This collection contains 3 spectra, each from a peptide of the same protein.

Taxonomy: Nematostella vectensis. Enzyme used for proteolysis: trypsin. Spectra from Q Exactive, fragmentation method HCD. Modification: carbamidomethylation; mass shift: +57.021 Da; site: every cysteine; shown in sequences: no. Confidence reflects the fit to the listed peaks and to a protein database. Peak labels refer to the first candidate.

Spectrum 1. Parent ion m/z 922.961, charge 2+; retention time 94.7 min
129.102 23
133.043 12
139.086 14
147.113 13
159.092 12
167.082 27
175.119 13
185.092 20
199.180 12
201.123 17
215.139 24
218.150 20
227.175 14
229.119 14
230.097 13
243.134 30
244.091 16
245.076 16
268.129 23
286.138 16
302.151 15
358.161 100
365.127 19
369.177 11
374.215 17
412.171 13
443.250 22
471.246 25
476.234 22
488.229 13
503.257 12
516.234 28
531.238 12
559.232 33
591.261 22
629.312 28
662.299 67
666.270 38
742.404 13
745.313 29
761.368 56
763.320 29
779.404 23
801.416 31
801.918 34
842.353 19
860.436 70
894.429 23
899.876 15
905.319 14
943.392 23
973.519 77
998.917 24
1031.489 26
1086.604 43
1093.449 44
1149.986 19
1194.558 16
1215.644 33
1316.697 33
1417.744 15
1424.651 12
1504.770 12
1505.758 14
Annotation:
973.519 y9
860.436 y8
662.299 y6
761.368 y7
1086.604 y10
801.918 y15^2 isotope
1215.644 y11
1316.697 y12
801.416 y15^2
629.312 PSTTEI internal
268.129 PST-H2O internal
129.102 y1-H2O
591.261 y5
476.234 y4
218.150 y2
201.123 y2-NH3
286.138 PST internal
244.091 b3
1417.744 y13
147.113 y1
1504.770 y14
Best hit: GDAPSTTEIIVVADEEAK
P(correct): 0.99

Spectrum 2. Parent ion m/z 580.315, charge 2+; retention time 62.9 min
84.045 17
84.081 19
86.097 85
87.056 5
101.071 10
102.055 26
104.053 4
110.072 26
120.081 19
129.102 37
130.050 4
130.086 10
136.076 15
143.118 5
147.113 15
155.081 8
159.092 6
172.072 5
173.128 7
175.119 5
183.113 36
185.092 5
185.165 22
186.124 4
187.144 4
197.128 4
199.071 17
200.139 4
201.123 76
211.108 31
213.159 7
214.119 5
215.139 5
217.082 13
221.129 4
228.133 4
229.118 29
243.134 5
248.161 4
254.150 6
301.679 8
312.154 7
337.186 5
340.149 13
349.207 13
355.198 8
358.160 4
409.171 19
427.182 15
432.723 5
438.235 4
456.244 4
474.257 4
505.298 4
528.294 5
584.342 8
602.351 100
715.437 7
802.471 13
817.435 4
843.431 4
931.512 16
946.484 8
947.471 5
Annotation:
602.351 y6
86.097 imm(L/I)
201.123 a2
129.102 y1-H2O
211.108 b2-H2O
229.118 b2
102.055 a1
84.081 imm(K-NH3)
84.045 imm(E-H2O)
199.071 ES-H2O internal
931.512 y9
147.113 y1
427.182 b4-H2O
349.207 y3
802.471 y8
217.082 ES internal
340.149 b3-H2O
130.086 y1-NH3
155.081 PG internal
355.198 SIPG internal
584.342 y6-H2O
301.679 y6^2
715.437 y7
254.150 PGV internal
456.244 PGVTT internal
358.160 b3
505.298 y5
248.161 y2
Best hit: EVESIPGVTTK
P(correct): 0.99

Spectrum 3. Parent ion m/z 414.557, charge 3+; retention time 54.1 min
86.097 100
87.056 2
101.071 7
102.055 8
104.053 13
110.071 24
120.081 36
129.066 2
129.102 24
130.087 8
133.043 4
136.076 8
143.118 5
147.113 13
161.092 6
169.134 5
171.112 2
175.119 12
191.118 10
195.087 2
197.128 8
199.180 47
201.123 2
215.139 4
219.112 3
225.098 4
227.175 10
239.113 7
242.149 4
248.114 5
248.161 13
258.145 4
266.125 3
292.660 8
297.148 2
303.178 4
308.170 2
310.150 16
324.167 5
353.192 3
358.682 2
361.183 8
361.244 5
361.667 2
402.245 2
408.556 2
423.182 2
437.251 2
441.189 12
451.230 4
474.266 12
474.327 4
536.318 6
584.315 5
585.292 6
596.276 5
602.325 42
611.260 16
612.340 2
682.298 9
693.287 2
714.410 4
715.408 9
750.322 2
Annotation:
86.097 imm(L/I)
110.071 imm(H)
129.102 y1-H2O
310.150 b3
104.053 imm(M)
147.113 y1
248.161 y2
441.189 b4
102.055 imm(E)
130.087 y1-NH3
239.113 b2
361.244 y3
474.327 y4
750.322 b7-H2O
423.182 b4-H2O
408.556 precursor-H2O^3
Best hit: HTAMPTEIITK
P(correct): 0.99

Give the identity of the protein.
FERM adjacent domain-containing protein (NEMVEDRAFT_v1g171267, A7SJJ2).

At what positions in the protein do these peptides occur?
GDAPSTTEIIVVADEEAK (40-57), EVESIPGVTTK (445-455), HTAMPTEIITK (570-580).

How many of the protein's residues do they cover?
40 of 683 residues; coverage 6%.